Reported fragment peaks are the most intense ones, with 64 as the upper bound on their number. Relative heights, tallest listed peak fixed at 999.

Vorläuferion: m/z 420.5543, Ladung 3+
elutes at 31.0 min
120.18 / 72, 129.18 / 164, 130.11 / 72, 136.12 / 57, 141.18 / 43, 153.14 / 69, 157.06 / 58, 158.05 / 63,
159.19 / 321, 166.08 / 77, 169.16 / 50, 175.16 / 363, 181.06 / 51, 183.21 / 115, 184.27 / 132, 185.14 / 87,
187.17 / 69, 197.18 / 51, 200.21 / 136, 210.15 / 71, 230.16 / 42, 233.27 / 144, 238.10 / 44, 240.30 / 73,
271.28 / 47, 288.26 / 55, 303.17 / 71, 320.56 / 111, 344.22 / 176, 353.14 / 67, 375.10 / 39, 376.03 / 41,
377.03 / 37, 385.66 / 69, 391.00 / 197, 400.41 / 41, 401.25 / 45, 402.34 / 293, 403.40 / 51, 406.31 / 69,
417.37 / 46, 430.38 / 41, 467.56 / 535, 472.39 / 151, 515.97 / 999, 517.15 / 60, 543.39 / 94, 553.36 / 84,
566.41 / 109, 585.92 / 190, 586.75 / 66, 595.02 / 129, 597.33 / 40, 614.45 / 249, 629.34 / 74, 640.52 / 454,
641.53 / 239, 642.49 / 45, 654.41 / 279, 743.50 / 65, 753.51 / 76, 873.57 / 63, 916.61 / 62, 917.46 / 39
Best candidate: AGTPYRPDNLR
Posterior probability: 99%
Chemical formula: C54H86N18O17 | Calculated monoisotopic mass: 1258.6418 Da | Precursor mass error: -0.6 ppm | Intensity explained: 45% | From protein: Integrase, putative (DR_0513, Q9RX02) | Protein's organism: Deinococcus radiodurans | Neutral mass: 1258.641 Da
Fragment annotation:
m/z 515.97: y8++
m/z 467.56: y7++
m/z 175.16: y1
m/z 402.34: y3
m/z 614.45: y5
m/z 585.92: y10-H2O++
m/z 129.18: b2
m/z 472.39: b5-H2O
m/z 595.02: y10++
m/z 566.41: y9++
m/z 543.39: b10++
m/z 743.50: b7
m/z 136.12: imm Y
m/z 288.26: y2
m/z 403.40: y3 13C
m/z 271.28: y2-NH3
m/z 230.16: b3

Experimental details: Enzymatic digestion was performed using trypsin. Fragmentation was done with HCD. MS2 resolution: low (0.5 m/z tolerance).